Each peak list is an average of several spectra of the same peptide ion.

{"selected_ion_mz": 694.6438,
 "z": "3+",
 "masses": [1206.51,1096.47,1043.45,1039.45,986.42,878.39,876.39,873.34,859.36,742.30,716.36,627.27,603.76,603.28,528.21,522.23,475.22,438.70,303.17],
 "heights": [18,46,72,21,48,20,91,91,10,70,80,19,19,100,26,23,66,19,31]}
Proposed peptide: HENFVDMLGYC[Carbamidomethyl]IQGDQR 0.99
PTMs: carbamidomethylation on C11 | Calculated mass: 2080.9095 Da | Bond coverage: 10 of 16
Annotation: {"303.17": "y2", "438.70": "y7²⁺", "475.22": "y4", "522.23": "b9²⁺", "528.21": "b4", "603.28": "y5", "603.76": "b10²⁺", "716.36": "y6", "742.30": "b6", "859.36": "y7-NH3", "873.34": "b7", "876.39": "y7", "986.42": "b8", "1039.45": "y8", "1043.45": "b9", "1096.47": "y9", "1206.51": "b10"}

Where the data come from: Organism(s): Zea mays. For these spectra the fragmentation method was CID.